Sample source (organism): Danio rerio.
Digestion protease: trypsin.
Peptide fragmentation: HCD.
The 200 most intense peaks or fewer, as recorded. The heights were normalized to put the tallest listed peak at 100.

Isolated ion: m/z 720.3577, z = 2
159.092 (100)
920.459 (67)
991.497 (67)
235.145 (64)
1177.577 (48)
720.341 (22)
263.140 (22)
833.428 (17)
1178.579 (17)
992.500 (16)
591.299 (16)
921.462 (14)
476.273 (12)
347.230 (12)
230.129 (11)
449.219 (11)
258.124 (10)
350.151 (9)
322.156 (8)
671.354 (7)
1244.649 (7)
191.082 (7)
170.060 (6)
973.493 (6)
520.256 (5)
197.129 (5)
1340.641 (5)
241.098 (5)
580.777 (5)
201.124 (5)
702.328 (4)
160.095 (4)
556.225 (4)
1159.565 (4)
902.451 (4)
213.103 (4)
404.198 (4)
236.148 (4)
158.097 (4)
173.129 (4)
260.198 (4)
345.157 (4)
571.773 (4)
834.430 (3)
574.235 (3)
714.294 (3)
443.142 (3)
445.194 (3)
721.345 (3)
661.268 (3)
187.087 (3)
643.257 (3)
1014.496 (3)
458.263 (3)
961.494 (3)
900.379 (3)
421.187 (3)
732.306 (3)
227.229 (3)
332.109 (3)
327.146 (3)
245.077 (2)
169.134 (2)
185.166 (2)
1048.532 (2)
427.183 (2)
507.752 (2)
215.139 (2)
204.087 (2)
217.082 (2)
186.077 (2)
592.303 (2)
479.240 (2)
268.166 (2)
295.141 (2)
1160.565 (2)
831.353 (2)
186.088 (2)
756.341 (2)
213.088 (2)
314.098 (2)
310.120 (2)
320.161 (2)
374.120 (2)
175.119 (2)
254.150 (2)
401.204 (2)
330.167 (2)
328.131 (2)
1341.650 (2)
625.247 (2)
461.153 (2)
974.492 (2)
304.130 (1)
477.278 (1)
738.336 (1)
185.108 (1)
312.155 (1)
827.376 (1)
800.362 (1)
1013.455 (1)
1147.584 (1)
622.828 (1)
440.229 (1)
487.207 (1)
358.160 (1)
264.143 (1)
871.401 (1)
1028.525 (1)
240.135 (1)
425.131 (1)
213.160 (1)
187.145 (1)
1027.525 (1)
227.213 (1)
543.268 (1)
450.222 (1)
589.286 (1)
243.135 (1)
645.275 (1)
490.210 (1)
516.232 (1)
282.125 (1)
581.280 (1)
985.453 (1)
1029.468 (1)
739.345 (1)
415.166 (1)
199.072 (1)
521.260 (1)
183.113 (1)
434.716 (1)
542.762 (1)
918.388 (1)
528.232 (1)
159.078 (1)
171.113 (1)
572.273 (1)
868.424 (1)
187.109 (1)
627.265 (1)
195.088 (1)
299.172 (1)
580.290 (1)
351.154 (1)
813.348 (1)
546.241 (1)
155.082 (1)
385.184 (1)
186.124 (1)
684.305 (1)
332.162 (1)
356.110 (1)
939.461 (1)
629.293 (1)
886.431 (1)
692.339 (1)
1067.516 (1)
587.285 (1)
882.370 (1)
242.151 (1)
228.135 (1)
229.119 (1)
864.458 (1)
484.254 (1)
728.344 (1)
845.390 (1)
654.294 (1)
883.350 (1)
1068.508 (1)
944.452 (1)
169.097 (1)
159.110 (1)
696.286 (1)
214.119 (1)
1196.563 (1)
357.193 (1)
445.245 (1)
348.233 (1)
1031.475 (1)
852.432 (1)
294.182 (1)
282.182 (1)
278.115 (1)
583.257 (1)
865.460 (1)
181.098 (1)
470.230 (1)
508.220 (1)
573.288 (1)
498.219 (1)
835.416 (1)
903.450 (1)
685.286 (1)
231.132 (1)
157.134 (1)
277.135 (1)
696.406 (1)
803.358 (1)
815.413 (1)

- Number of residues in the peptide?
  A total of 12 residues.

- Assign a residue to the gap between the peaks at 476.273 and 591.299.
  Difference 115.026, in line with aspartate (D) (residue mass 115.027).

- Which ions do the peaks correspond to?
  260.198 y2, 347.230 y3, 476.273 y4, 591.299 y5, 833.428 y7, 920.459 y8, 991.497 y9, 1177.577 y10, 589.286 y10++, 1340.641 y11, 263.140 b2, 449.219 b3, 520.256 b4, 458.263 y4-H2O, 573.288 y5-H2O, 702.328 y6-H2O, 815.413 y7-H2O, 902.451 y8-H2O, 973.493 y9-H2O, 1159.565 y10-H2O, 580.290 y10-H2O++, 580.777 y10-NH3++, 235.145 a2, 159.078 int(AS), 173.129 int(SL-CO), 183.113 int(SL-H2O), 199.072 int(ES-H2O), 201.124 int(SL), 215.139 int(LE-CO), 217.082 int(ES), 230.129 int(WA-CO), 243.135 int(LE), 245.077 int(ED), 258.124 int(WA), 312.155 int(SLE-H2O), 314.098 int(DES-H2O), 322.156 int(YW-CO), 327.146 int(WAS-H2O), 330.167 int(SLE), 332.109 int(DES), 345.157 int(WAS), 350.151 int(YW), 356.110 int(EDE-H2O), 358.160 int(LED), 374.120 int(EDE), 401.204 int(ASLE), 421.187 int(YWA), 445.194 int(SLED), 461.153 int(EDES), 487.207 int(LEDE), 508.220 int(YWAS), 159.092 immonium W, 160.095 immonium W isotope, 231.132 int(WA-CO) isotope, 236.148 a2 isotope, 264.143 b2 isotope, 348.233 y3 isotope, 351.154 int(YW) isotope, 450.222 b3 isotope, 477.278 y4 isotope, 521.260 b4 isotope, 581.280 y10-NH3++ isotope, 592.303 y5 isotope, 834.430 y7 isotope, 903.450 y8-H2O isotope, 921.462 y8 isotope, 974.492 y9-H2O isotope, 992.500 y9 isotope, 1160.565 y10-H2O isotope, 1178.579 y10 isotope, 1341.650 y11 isotope

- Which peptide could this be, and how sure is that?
  VYWASLEDESIK 99%

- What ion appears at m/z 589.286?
  m/z 589.286 = y10++; the last 10 residues (WASLEDESIK), charge 2+.